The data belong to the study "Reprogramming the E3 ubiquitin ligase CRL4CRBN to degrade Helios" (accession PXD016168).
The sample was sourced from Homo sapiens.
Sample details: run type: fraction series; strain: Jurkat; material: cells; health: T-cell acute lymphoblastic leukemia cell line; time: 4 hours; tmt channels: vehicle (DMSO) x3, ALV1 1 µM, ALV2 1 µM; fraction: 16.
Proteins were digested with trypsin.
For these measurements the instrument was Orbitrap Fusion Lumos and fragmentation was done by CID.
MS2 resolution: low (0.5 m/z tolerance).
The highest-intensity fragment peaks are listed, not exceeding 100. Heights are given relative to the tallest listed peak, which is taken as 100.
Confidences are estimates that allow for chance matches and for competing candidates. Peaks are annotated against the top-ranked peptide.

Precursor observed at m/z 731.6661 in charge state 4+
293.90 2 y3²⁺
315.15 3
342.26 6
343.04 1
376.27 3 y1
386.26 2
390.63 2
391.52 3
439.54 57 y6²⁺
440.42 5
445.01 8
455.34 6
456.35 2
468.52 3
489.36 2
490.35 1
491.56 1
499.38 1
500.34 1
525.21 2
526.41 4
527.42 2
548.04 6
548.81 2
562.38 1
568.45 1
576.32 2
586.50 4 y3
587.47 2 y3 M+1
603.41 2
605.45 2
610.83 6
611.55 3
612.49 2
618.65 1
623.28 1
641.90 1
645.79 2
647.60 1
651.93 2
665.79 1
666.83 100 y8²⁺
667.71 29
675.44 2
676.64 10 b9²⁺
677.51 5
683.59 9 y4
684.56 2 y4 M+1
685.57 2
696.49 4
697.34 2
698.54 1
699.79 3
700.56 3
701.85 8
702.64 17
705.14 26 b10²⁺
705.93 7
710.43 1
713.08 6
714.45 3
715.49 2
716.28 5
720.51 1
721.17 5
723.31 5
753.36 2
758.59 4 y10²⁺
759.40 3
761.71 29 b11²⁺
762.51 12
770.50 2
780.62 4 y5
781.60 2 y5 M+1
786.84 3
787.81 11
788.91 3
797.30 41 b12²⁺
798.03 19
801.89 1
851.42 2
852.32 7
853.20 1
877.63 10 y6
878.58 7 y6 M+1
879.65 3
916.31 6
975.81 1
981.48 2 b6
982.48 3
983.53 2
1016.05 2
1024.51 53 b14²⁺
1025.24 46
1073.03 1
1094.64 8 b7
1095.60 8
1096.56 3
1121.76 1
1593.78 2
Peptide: [+229.1629]-EYTDENIQEGLAPK[+229.1629]PPPPIK[+229.1629]
Confidence: 99%
Other contenders: none found
Modifications: a TMT 6/10/11-plex tag on the N-terminus, a TMT 6/10/11-plex tag on K14 and a TMT 6/10/11-plex tag on K20 | Elemental formula: C125[13C]12H218N27[15N]3O39 | Monoisotopic mass: 2922.6311 Da | Precursor mass error: +1.4 ppm | Bond coverage: 11 of 19 | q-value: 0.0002 | Protein: Mediator of RNA polymerase II transcription subunit 7 (MED7, O43513) | Residues: 20-39 | Neutral mass: 2922.635 Da | Order not fixed by the main ion series: E1-N6, Q8-E9, P13-K14, P18-I19